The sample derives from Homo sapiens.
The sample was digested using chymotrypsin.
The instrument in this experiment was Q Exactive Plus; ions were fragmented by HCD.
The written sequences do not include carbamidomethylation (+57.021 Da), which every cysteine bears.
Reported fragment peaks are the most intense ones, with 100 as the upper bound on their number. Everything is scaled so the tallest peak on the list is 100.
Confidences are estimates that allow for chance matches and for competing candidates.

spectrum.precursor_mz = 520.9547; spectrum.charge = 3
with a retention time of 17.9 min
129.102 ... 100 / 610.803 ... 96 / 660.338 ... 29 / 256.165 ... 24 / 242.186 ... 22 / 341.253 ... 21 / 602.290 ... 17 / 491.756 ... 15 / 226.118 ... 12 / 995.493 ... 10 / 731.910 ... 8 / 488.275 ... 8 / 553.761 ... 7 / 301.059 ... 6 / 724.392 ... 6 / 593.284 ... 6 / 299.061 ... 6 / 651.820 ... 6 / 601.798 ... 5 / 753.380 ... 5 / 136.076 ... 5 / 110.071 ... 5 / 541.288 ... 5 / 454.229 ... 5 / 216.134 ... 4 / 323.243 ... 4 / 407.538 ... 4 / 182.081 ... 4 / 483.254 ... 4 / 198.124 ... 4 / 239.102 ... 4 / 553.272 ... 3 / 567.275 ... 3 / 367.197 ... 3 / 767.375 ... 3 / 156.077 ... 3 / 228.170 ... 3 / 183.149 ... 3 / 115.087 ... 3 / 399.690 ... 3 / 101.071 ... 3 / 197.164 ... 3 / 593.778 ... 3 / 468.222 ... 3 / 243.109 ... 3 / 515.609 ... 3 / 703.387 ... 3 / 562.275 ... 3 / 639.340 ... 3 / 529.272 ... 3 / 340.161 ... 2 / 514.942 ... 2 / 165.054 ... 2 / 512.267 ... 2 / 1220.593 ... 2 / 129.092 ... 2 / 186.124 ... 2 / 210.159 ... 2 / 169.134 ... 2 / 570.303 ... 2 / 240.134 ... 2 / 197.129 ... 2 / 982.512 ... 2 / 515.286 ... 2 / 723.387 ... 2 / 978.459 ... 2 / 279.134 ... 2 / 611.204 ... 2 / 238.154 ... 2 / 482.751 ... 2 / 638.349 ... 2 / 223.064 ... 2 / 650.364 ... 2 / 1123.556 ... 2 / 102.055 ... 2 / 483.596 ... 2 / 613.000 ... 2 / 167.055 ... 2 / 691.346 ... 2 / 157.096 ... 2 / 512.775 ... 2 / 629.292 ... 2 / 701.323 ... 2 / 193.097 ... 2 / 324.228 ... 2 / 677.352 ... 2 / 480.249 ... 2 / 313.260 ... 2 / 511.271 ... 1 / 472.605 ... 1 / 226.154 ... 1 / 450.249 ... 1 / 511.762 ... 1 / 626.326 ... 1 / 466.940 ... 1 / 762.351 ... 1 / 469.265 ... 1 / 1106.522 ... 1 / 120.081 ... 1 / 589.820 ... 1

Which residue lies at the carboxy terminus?
Y, tyrosine.

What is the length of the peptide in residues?
Its length is 14 residues.

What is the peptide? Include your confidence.
* IKVPQNQNGKSKGY (0.99)

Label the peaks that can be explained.
182.081 → y1
239.102 → y2
367.197 → y3
454.229 → y4
639.340 → y6
753.380 → y7
995.493 → y9
1123.556 → y10
562.275 → y10++
1220.593 → y11
610.803 → y11++
407.538 → y11+++
660.338 → y12++
724.392 → y13++
242.186 → b2
341.253 → b3
978.459 → y9-NH3
1106.522 → y10-NH3
553.272 → y10-H2O++
553.761 → y10-NH3++
601.798 → y11-H2O++
602.290 → y11-NH3++
651.820 → y12-NH3++
323.243 → b3-H2O
324.228 → b3-NH3
313.260 → a3
169.134 → internal-VP-CO
186.124 → internal-GK
197.129 → internal-VP
198.124 → internal-PQ-CO
216.134 → internal-KS
226.118 → internal-PQ
228.170 → internal-KV
243.109 → internal-QN
340.161 → internal-PQN
468.222 → internal-PQNQ
101.071 → Q immonium
136.076 → Y immonium